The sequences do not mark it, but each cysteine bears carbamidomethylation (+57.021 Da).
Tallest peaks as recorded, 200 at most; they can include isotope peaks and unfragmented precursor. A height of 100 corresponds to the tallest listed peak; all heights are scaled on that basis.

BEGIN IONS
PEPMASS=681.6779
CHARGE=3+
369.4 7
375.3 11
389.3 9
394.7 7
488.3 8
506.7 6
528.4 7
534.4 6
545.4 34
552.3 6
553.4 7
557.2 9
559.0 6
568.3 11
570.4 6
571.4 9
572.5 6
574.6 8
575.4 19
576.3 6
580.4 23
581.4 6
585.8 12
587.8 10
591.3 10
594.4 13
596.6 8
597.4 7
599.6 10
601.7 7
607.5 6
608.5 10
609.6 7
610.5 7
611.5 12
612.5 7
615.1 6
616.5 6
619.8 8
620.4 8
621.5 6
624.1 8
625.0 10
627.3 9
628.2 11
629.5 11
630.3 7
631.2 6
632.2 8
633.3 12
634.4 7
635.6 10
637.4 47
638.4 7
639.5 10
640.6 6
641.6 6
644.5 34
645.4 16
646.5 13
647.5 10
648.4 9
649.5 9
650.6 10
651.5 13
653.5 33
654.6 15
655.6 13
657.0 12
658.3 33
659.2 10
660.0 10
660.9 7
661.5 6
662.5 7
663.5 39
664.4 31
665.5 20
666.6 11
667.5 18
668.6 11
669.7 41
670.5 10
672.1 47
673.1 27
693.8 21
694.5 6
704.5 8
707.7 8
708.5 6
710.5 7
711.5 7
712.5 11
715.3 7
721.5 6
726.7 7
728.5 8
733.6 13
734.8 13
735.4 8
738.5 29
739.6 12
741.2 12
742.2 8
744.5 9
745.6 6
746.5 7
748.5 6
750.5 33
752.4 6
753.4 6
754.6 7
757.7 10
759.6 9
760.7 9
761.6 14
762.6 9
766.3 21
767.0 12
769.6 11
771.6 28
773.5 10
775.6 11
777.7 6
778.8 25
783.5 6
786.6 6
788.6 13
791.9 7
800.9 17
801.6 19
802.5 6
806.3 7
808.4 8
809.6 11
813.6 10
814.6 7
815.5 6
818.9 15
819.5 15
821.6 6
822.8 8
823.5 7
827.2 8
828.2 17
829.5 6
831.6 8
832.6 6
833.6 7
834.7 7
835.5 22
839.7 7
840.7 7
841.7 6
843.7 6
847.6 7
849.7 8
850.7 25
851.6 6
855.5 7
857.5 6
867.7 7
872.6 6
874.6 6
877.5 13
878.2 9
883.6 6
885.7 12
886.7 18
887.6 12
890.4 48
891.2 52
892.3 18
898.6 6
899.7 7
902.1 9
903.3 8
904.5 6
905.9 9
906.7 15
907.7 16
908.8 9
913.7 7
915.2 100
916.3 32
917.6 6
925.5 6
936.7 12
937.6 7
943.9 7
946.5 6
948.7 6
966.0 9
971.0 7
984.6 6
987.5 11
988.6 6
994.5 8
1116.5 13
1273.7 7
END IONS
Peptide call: DVEVWHPEVTLYSVVDR
Assignment confidence: 99%
Calculated mass: 2042.0109 Da
Error: +0.5 ppm
Matched intensity: 15%
Cleavages seen: 9 of 16
Order not shown by the fragments: D1-V2, W5-H6, P7-L11, D16-R17
What each peak is:
915.2: y15^2
644.5: b11-H2O^2
653.5: b11^2
738.5: y6
850.7: y14^2
766.3: b6
575.4: y5
800.9: y13^2
828.2: b14^2
877.5: b15^2
739.6: y6 iso1
639.5: y11^2
389.3: y3
488.3: y4
576.3: y5 iso1

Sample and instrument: Biological source: Magallana gigas. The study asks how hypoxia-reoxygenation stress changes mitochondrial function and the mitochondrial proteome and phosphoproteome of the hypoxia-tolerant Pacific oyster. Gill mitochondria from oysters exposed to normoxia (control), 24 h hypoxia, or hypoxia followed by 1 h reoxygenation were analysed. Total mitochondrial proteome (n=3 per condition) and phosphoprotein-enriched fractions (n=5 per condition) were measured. Experimental condition: material: gill mitochondria; extract: phosphoprotein-enriched mitochondrial proteins. Proteolysis: trypsin. Fragment masses are of low resolution, good to about 0.5 m/z.